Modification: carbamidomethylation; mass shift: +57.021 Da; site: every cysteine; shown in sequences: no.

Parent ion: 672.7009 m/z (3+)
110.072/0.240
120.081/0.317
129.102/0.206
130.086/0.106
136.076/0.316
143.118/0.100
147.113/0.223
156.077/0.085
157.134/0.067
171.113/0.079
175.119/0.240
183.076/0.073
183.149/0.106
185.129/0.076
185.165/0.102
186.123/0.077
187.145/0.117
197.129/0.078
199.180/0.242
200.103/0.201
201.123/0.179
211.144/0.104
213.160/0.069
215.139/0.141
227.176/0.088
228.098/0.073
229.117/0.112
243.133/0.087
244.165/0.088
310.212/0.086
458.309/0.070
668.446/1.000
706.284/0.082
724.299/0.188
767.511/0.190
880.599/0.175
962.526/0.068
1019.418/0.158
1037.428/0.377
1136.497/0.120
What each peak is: y(1) 175.119 | y(4) 458.309 | y(6) 668.446 | y(7) 767.511 | y(8) 880.599 | b(9) 724.299 | b(12) 1037.428 | b(13) 1136.497 | b(9)-H2O 706.284 | b(12)-H2O 1019.418 | internal-LA-CO 157.134 | internal-PL-CO 183.149 | internal-LA 185.129 | internal-VL-CO 185.165 | internal-VP 197.129 | internal-EV-CO 201.123 | internal-PL 211.144 | internal-VL 213.160 | internal-EV 229.117 | internal-LVP 310.212 | H immonium 110.072
Sequence: DAGGHGGATPSEVLVPLVLAR 90%
Modified residues: none
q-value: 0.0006
Order taken from the database: D1-T9, P10-E12, P16-L17, V18-A20

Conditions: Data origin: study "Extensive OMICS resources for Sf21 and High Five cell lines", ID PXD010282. The study's record names Spodoptera frugiperda and Trichoplusia ni. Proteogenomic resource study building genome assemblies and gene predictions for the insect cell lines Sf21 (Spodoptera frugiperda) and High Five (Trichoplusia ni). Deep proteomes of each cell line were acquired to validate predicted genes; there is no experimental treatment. Sample details: strain: Sf21; material: cells; extract: tryptic peptides, high pH reversed-phase prefractionated; method: MaxQuant Andromeda peak list, HCD FTMS. Protein cleavage by trypsin. The peak lists were processed by MaxQuant, which moves fragments of known charge to their 1+ m/z.